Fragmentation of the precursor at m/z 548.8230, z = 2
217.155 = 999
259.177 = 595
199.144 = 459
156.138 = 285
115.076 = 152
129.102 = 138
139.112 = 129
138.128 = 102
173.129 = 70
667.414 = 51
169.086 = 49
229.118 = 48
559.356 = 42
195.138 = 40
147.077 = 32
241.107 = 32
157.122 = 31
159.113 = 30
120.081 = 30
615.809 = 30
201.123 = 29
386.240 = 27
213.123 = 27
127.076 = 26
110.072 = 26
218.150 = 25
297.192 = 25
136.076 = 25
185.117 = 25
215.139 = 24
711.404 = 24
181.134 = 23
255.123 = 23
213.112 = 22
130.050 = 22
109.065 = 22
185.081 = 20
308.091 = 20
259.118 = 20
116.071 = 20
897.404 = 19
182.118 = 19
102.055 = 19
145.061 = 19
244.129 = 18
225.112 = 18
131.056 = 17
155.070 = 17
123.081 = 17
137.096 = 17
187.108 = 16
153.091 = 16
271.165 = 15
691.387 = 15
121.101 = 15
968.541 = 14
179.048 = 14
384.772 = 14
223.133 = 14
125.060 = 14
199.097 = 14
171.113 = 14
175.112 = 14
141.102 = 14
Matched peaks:
- 667.414: y7
- 201.123: y2-17
- 386.240: y4
- 218.150: y2
- 711.404: b7
- 244.129: b2
- 968.541: y10
Leading candidate: KDSVPLAPAKA
Confidence in the match: probable, 90%
Formula: C49H85N13O15 | Monoisotopic mass: 1095.6288 Da | Backbone bonds with an ion: 5 of 10 | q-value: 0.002 | Species: Mus musculus | Neutral mass: 1095.631 Da | Order taken from the database: S3-V4, P5-A7, P8-A9, K10-A11

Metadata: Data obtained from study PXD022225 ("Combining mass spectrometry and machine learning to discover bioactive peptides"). Organism of origin: Mus musculus. Conditions of this sample: material: brain; strain: C57BL/KS; genotype: Lepr db/+; health: lean control; time: age 15 weeks. No protease step here; the peptides were measured undigested. The experiment used HCD for fragmentation.